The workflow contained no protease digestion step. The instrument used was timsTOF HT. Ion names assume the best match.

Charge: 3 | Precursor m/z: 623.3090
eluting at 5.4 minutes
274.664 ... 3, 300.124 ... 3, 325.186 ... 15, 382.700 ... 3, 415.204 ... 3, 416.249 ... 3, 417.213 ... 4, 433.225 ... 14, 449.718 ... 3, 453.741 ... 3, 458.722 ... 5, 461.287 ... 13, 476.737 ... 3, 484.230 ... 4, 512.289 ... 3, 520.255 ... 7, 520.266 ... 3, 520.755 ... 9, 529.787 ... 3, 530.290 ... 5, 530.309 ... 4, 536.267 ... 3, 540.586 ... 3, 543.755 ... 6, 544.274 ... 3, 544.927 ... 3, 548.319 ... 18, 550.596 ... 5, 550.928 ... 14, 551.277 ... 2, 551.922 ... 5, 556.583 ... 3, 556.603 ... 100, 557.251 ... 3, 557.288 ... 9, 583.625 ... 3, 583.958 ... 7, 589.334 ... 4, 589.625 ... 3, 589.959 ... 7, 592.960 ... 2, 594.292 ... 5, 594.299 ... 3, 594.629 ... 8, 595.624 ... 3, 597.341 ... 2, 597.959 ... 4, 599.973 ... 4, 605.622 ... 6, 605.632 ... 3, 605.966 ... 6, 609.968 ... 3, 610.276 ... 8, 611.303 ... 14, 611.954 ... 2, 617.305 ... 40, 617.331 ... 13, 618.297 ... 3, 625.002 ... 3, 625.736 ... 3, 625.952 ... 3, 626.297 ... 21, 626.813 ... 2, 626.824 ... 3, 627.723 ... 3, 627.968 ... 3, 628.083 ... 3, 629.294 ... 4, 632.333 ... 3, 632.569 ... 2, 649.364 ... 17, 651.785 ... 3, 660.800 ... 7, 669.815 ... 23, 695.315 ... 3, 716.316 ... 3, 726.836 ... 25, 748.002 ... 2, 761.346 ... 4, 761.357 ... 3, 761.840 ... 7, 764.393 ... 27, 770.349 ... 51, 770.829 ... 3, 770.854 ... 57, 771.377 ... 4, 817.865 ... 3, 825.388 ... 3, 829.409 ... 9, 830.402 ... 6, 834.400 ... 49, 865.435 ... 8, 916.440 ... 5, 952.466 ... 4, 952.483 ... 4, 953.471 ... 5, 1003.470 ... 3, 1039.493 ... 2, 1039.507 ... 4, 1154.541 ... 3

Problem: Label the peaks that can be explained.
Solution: 461.29 (y4), 548.32 (y5 +S), 274.66 (y5(2+)), 649.36 (y6 +T), 325.19 (y6(2+)), 764.39 (y7 +D), 382.70 (y7(2+)), 865.44 (y8 +T), 433.23 (y8(2+)), 952.47 (y9 +S), 476.74 (y9(2+)), 1039.51 (y10 +S), 520.26 (y10(2+)), 1154.54 (y11 +D), 626.30 (y12(2+) +P), 669.82 (y13(2+) +S), 726.84 (y14(2+) +N), 770.35 (y15(2+) +S), 834.40 (y16(2+) +K), 556.60 (y16(3+)), 594.30 (y17(3+) +I), 416.25 (b4), 530.29 (b5 +N), 617.33 (b6 +S), 829.41 (b8 +PD), 415.20 (b8(2+)), 916.44 (b9 +S), 458.72 (b9(2+)), 1003.47 (b10 +S), 610.28 (b12(2+) +TD), 660.80 (b13(2+) +T), 530.31 (y5-H2O), 632.33 (y6-NH3), 761.35 (y15-H2O(2+)), 761.84 (y15-NH3(2+)), 825.39 (y16-H2O(2+)), 512.29 (b5-H2O), 449.72 (b9-H2O(2+)), 543.76 (b11-H2O(2+)), 651.79 (b13-H2O(2+)), 695.32 (b14-H2O(2+)), 589.33 (a6), 617.31 (precursor-H2O(3+)), 417.21 (int. KSNS), 770.85 (y15(2+) iso1), 953.47 (y9 iso1)

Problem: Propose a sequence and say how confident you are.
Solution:
- SIKSNSPDSSTDTSGKRT (prob. 99%)